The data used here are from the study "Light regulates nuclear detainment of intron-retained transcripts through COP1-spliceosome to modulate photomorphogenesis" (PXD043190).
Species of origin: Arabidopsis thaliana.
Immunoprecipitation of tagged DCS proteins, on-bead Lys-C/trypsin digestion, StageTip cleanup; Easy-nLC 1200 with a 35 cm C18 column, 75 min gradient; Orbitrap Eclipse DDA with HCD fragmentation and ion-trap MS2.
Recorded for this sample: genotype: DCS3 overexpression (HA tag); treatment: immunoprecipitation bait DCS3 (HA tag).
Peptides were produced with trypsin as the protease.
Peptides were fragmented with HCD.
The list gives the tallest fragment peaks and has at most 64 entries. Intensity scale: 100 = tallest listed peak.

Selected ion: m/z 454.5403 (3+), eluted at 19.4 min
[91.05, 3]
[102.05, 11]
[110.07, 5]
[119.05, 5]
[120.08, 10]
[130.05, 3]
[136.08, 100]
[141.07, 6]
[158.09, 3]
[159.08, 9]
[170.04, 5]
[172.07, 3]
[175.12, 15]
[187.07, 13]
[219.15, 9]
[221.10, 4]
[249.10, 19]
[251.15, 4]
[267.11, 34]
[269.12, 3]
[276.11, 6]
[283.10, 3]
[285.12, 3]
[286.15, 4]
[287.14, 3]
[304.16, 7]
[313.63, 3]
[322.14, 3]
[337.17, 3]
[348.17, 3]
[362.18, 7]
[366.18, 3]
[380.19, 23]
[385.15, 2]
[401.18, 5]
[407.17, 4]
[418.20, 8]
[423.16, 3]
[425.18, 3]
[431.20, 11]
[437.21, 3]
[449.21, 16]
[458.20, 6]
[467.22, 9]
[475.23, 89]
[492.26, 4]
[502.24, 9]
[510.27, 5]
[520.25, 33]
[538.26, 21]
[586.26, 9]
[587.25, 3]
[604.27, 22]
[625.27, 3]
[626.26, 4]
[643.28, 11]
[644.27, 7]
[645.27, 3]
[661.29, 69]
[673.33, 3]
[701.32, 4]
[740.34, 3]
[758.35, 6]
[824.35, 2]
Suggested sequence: EHISAYGEGNER
Probability: 0.99
PTMs: none | Molecular formula: C56H84N18O22 | Theoretical neutral mass: 1360.6008 Da | Error: -1.2 ppm | Intensity explained: 83% | Observed mass: 1360.599 Da | Order taken from the database: E1-H2
Assignments:
immonium Y: 136.08
y4: 475.23
y6: 661.29
b2: 267.11
b5-H2O: 520.25
b3: 380.19
y5: 604.27
b5: 538.26
b2-H2O: 249.10
b4-H2O: 449.21
y1: 175.12
internal GE: 187.07
a1: 102.05
y6-H2O: 643.28
internal SA: 159.08
y5-H2O: 586.26
b4: 467.22
y3: 418.20
b3-H2O: 362.18
y2: 304.16
b7: 758.35
internal SA-H2O: 141.07
y4-NH3: 458.20
y3-NH3: 401.18
a5: 510.27
immonium H: 110.07
internal HI: 251.15
b6: 701.32
y2-H2O: 286.15
y2-NH3: 287.14
y6-H2O^2: 322.14
y1-NH3: 158.09
internal GN: 172.07
a6: 673.33
b7-H2O: 740.34
y7: 824.35